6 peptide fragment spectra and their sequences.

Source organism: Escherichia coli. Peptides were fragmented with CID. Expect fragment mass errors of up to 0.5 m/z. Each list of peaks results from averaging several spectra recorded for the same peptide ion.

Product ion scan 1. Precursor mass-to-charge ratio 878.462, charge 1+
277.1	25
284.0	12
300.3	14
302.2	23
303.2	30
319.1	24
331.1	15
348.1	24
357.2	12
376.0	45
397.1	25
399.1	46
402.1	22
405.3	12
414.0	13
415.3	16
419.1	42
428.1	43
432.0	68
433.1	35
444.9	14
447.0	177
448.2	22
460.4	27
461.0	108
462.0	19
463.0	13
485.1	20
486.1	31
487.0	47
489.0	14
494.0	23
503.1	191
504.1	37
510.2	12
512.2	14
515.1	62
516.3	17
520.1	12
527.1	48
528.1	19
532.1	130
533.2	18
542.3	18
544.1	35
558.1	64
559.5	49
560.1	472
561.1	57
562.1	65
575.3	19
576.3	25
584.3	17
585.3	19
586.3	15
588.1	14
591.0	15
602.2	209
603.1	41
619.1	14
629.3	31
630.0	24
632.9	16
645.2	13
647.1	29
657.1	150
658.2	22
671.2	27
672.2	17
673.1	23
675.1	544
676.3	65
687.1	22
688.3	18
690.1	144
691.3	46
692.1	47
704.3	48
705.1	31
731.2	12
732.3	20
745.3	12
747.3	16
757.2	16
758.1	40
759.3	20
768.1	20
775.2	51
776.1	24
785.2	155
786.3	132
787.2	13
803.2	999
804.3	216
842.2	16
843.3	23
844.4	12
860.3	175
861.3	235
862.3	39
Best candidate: YIVALDQG 0.99
Matched peaks:
- 503.1: y5
- 602.2: y6
- 447.0: b4
- 560.1: b5
- 675.1: b6
- 803.2: b7
- 657.1: b6-18
- 785.2: b7-18
- 532.1: a5
- 860.3: parent-18
- 861.3: parent-17
- 504.1: y5 M+1
- 561.1: b5 M+1
- 603.1: y6 M+1
- 658.2: b6-18 M+1
- 804.3: b7 M+1

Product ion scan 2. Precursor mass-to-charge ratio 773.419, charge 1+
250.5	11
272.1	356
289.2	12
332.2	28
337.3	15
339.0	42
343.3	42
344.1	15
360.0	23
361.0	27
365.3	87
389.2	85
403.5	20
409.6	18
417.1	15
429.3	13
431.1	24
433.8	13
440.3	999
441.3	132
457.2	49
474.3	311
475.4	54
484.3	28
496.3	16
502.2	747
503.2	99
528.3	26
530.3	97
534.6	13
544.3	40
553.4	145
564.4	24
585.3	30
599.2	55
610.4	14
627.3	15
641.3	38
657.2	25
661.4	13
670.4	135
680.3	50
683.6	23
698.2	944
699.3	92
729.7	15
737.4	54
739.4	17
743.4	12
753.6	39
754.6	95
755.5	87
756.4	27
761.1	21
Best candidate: YGLPAPVG 0.99
Matched peaks:
- 272.1: y3
- 440.3: y5
- 553.4: y6
- 502.2: b5
- 698.2: b7
- 474.3: a5
- 670.4: a7
- 441.3: y5 M+1
- 503.2: b5 M+1
- 699.3: b7 M+1

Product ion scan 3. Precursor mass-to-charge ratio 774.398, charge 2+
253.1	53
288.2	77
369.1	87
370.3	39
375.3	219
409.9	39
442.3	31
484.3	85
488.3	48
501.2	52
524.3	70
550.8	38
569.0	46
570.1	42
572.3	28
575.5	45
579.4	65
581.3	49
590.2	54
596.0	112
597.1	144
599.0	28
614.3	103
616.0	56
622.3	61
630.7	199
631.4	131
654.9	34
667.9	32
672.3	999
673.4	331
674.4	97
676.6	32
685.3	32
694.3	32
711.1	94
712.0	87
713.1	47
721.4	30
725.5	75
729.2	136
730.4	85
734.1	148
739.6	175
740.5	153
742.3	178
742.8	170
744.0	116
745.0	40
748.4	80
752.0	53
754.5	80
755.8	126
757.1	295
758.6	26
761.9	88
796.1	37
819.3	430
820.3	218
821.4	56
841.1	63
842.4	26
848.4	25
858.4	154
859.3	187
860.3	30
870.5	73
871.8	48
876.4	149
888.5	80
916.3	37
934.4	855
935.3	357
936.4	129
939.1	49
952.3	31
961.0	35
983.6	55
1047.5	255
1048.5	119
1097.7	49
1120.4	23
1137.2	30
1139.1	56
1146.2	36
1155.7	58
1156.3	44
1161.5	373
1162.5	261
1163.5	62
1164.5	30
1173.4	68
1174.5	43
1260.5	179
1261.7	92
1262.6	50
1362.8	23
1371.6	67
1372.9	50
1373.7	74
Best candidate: WTVNLDM(+15.99)PSLSLR 0.99
Matched peaks:
- 288.2: y2
- 375.3: y3
- 488.3: y4
- 672.3: y6
- 819.3: y7
- 934.4: y8
- 1047.5: y9
- 1161.5: y10
- 581.3: y10^2
- 630.7: y11^2
- 501.2: b4
- 614.3: b5
- 729.2: b6
- 876.4: b7
- 1173.4: b10
- 1373.7: b12
- 916.3: y8-18
- 369.1: b3-18
- 597.1: b5-17
- 859.3: b7-17
- 1260.5: b11 or y11
- 673.4: y6 M+1
- 820.3: y7 M+1
- 860.3: b7-17 M+1
- 935.3: y8 M+1
- 1048.5: y9 M+1
- 1162.5: y10 M+1
- 1174.5: b10 M+1

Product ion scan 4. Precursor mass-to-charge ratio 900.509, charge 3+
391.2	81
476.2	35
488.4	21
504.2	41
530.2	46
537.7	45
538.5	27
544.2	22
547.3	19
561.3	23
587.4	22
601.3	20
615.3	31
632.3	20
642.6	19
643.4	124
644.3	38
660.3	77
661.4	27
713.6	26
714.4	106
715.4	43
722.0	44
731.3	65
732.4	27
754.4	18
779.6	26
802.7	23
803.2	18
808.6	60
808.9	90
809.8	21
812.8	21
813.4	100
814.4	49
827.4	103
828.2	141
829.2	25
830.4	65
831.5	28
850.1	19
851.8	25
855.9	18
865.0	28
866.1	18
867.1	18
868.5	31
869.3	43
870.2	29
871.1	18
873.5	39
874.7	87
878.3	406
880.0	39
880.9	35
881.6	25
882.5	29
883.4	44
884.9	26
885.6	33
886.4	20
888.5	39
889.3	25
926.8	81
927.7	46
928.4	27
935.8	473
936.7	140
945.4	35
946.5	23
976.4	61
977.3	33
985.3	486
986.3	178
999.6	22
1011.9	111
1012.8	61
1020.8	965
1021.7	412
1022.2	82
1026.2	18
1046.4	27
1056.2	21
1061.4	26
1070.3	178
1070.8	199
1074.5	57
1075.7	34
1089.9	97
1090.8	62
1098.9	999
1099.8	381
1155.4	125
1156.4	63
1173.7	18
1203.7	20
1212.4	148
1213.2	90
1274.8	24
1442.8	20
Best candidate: YINIGVAVDTPNGLVVPVFKDVNKK 0.99
Matched peaks:
- 488.4: y4
- 1074.5: y9
- 1173.7: y10
- 1442.8: y13
- 722.0: y13^2
- 827.4: y15^2
- 935.8: y17^2
- 1020.8: y19^2
- 1070.3: y20^2
- 1098.9: y21^2
- 1155.4: y22^2
- 1212.4: y23^2
- 808.9: y23^3
- 391.2: b3
- 504.2: b4
- 561.3: b5
- 660.3: b6
- 830.4: b8
- 945.4: b9
- 926.8: y17-18^2
- 1089.9: y21-18^2
- 643.4: b6-17
- 813.4: b16^2 or b8-17
- 878.3: y16^2 or y7
- 985.3: y18^2 or b19^2
- 1011.9: y19-18^2 or y19-17^2
- 644.3: b6-17 M+1
- 661.4: b6 M+1
- 831.5: b8 M+1
- 946.5: b9 M+1
- 1075.7: y9 M+1

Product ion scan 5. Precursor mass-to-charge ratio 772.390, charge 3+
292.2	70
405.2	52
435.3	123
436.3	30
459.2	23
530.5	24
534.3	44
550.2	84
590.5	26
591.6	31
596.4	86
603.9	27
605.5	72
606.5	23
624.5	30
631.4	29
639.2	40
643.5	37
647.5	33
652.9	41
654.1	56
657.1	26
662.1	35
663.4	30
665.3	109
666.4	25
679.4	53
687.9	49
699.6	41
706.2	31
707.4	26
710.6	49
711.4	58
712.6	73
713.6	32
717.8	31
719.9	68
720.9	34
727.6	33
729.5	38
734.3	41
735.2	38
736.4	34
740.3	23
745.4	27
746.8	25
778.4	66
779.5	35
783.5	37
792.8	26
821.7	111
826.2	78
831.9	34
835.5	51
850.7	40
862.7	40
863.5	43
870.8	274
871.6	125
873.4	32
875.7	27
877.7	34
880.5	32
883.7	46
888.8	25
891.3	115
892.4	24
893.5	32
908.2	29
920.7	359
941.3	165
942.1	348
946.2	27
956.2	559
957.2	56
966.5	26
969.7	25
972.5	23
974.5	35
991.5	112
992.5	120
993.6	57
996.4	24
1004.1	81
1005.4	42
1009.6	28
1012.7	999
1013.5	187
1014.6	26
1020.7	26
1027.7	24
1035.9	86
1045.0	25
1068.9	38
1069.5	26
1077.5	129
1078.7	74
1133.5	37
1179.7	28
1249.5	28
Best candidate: YQLAVVWHGQQNLIDDPYR 0.99
Matched peaks:
- 435.3: y3
- 550.2: y4
- 665.3: y5
- 778.4: y6
- 891.3: y7
- 1133.5: y9
- 821.7: y13^2
- 870.8: y14^2
- 920.7: y15^2
- 956.2: y16^2
- 1012.7: y17^2
- 292.2: b2
- 405.2: b3
- 941.3: b16^2
- 436.3: y3 M+1
- 666.4: y5 M+1
- 779.5: y6 M+1
- 892.4: y7 M+1

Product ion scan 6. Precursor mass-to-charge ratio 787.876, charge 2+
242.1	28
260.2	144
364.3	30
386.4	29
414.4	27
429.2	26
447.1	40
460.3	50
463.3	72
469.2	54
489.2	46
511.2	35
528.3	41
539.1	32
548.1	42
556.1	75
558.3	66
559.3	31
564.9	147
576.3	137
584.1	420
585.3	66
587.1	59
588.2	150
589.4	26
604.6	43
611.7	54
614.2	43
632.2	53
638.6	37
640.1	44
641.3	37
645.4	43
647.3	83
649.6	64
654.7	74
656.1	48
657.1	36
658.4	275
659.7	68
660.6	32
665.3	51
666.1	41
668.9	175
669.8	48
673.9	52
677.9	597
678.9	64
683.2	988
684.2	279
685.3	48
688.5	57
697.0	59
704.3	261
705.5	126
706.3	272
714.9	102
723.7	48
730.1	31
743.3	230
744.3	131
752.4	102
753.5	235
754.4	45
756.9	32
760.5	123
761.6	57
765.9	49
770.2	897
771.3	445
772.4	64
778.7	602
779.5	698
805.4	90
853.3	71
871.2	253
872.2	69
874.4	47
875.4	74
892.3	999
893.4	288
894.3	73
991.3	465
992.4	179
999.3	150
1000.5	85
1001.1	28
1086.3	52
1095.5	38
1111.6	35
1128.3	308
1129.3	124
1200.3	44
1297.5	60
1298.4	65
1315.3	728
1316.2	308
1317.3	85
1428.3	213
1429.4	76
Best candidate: YGPEHVSTGASNDIK 0.99
Matched peaks:
- 260.2: y2
- 489.2: y4
- 576.3: y5
- 647.3: y6
- 704.3: y7
- 805.4: y8
- 892.3: y9
- 991.3: y10
- 1128.3: y11
- 564.9: y11^2
- 677.9: y13^2
- 706.3: y14^2
- 447.1: b4
- 584.1: b5
- 683.2: b6
- 770.2: b7
- 871.2: b8
- 999.3: b10
- 1086.3: b11
- 1200.3: b12
- 1315.3: b13
- 658.4: b13^2
- 1428.3: b14
- 714.9: b14^2
- 242.1: y2-18
- 874.4: y9-18
- 668.9: y13-18^2
- 665.3: b6-18
- 853.3: b8-18
- 1297.5: b13-18
- 1298.4: b13-17
- 556.1: a5
- 778.7: parent-18^2
- 684.2: b6 M+1
- 771.3: b7 M+1
- 872.2: b8 M+1
- 893.4: y9 M+1
- 992.4: y10 M+1
- 1129.3: y11 M+1
- 1316.2: b13 M+1
- 1429.4: b14 M+1